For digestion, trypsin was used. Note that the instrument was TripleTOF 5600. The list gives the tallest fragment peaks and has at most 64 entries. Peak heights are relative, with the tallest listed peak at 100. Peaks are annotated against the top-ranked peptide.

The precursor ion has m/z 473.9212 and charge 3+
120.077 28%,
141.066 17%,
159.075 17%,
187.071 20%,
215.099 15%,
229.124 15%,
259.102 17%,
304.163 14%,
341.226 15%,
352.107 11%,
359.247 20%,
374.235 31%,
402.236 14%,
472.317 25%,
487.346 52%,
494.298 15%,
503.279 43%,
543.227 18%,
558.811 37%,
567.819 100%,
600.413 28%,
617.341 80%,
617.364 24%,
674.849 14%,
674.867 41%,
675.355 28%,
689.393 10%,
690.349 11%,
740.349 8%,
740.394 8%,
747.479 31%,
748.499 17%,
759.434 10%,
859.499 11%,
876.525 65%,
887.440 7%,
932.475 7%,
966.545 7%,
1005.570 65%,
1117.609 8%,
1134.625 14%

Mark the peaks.
600.41 -> y5; 747.48 -> y6; 876.53 -> y7; 1005.57 -> y8; 1134.63 -> y9; 567.82 -> y9^2+; 617.34 -> y10^2+; 674.87 -> y11^2+; 187.07 -> b2; 859.50 -> y7-NH3; 1117.61 -> y9-NH3; 558.81 -> y9-H2O^2+; 159.08 -> a2; 341.23 -> int(ALR)

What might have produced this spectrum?
ADVEEEFLALRK [0.99]